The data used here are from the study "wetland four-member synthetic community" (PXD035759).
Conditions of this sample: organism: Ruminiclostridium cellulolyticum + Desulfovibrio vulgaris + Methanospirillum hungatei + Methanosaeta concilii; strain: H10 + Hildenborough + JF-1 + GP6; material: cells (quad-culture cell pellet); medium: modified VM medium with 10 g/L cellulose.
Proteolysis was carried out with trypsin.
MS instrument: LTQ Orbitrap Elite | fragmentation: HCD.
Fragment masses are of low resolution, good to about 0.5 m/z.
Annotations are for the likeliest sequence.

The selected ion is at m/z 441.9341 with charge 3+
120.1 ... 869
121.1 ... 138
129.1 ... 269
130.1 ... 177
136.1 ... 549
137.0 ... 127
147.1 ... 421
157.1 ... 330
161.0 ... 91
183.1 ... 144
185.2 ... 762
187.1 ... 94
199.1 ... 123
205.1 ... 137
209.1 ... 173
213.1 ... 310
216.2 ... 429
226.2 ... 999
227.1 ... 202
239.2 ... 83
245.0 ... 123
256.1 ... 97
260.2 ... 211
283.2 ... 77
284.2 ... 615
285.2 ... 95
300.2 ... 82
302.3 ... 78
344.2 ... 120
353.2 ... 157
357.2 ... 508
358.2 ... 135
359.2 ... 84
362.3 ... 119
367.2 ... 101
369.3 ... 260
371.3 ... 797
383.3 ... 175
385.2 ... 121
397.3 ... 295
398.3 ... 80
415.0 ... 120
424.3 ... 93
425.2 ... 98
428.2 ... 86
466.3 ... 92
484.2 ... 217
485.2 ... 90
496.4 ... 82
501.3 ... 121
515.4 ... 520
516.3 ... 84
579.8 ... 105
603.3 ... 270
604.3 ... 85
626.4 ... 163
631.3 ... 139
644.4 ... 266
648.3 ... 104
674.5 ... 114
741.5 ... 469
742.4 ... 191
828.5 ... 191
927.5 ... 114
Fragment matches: y1 147.1, y2 260.2, y3 357.2, y4 428.2, y5 515.4, y6 644.4, y7 741.5, y7^2+ 371.3, y8 828.5, y8^2+ 415.0, y9 927.5, b2 213.1, b3 284.2, b4 397.3, b5 496.4, b10^2+ 484.2, y1-H2O 129.1, b6-H2O^2+ 283.2, a2 185.2, a3 256.1, a4 369.3, y3 iso1 358.2, b4 iso1 398.3, y5 iso1 516.3, y7 iso1 742.4
Putative IDs:
#1 LVAIVSPESAPIK (very strong)
PTMs: none | Formula: C61H106N14O18 | Calculated mass: 1322.7810 Da | Mass error: -0.4 ppm | Share of listed intensity explained: 49% | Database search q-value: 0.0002 | Protein: Putative regulatory protein Ccel_1792 (Ccel_1792, B8I2Z9) | Observed mass: 1322.780 Da | Order not fixed by the main ion series: L1-V2